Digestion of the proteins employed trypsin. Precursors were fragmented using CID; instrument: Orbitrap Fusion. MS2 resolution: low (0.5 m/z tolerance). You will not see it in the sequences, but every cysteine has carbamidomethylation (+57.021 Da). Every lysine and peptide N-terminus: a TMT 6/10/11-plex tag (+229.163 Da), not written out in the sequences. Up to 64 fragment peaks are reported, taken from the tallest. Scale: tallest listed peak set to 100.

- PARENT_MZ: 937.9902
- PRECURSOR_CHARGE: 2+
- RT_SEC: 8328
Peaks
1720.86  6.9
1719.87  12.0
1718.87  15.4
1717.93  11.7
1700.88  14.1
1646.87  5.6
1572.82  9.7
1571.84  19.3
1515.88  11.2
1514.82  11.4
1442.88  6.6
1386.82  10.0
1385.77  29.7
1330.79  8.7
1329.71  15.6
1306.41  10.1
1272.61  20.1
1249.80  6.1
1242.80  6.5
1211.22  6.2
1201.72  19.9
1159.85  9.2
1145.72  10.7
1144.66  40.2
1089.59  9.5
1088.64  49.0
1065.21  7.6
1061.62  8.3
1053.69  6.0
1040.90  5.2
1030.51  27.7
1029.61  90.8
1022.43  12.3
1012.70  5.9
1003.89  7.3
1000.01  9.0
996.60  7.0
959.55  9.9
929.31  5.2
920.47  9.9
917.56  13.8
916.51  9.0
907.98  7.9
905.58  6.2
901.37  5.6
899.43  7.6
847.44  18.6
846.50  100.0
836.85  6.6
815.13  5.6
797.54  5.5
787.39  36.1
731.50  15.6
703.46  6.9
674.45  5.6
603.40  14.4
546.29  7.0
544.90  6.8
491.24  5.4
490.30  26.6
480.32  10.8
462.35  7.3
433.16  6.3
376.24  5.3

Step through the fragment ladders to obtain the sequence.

For precursor m/z 937.9902 and charge 2+: neutral mass 1873.966 Da.

y ladder as read from the C-terminus, with water plus a proton (19.018) as the base:
y ion 433.16: +414.14 = a mass that would fit G + K(+229.16)
y ion 546.29: +113.13 = L/I
y ion 674.45: +128.16 = Q
y ion 787.39: +112.94 = L/I
y ion 916.51: +129.12 = E
y ion 1029.61: +113.10 = L/I
y ion 1144.66: +115.05 = D
y ion 1272.61: +127.95 = Q
y ion 1385.77: +113.16 = L/I
y ion 1514.82: +129.05 = E
Going from the last y ion to the whole peptide (MH+): 360.15 = M with the terminal +229.16

b series | from N-terminus | start H+ (1.007):
b2 490.30: +489.29 = a mass that would fit E + M, or F + L/I, or L/I + M(+15.99), or P + Y, after taking off the terminal +229.16
b3 603.40: +113.10 = L/I
b4 731.50: +128.10 = Q
b5 846.50: +115.00 = D
b6 959.55: +113.05 = L/I
b7 1088.64: +129.09 = E
b8 1201.72: +113.08 = L/I
b9 1329.71: +127.99 = Q
b10 1442.88: +113.17 = L/I
b11 1571.84: +128.96 = E
b12 1700.88: +129.04 = E
The last b ion falls 156.08 short of MH+ minus water, which corresponds to R

Match: MELQDLELQLEER, calculated mass 1873.966 Da. The ladders do not distinguish L from I.

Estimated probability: 99%
Marked peaks: 433.16 [y(3)] | 462.35 [a(2)] | 490.30 [b(2)] | 491.24 [b(2) iso1] | 546.29 [y(4)] | 603.40 [b(3)] | 674.45 [y(5)] | 703.46 [a(4)] | 731.50 [b(4)] | 787.39 [y(6)] | 846.50 [b(5)] | 847.44 [b(5) iso1] | 899.43 [y(7)-NH3] | 916.51 [y(7)] | 959.55 [b(6)] | 1012.70 [y(8)-NH3] | 1029.61 [y(8)] | 1030.51 [y(8) iso1] | 1088.64 [b(7)] | 1089.59 [b(7) iso1] | 1144.66 [y(9)] | 1145.72 [y(9) iso1] | 1201.72 [b(8)] | 1272.61 [y(10)] | 1329.71 [b(9)] | 1330.79 [b(9) iso1] | 1385.77 [y(11)] | 1386.82 [y(11) iso1] | 1442.88 [b(10)] | 1514.82 [y(12)] | 1515.88 [y(12) iso1] | 1571.84 [b(11)] | 1572.82 [b(11) iso1] | 1700.88 [b(12)]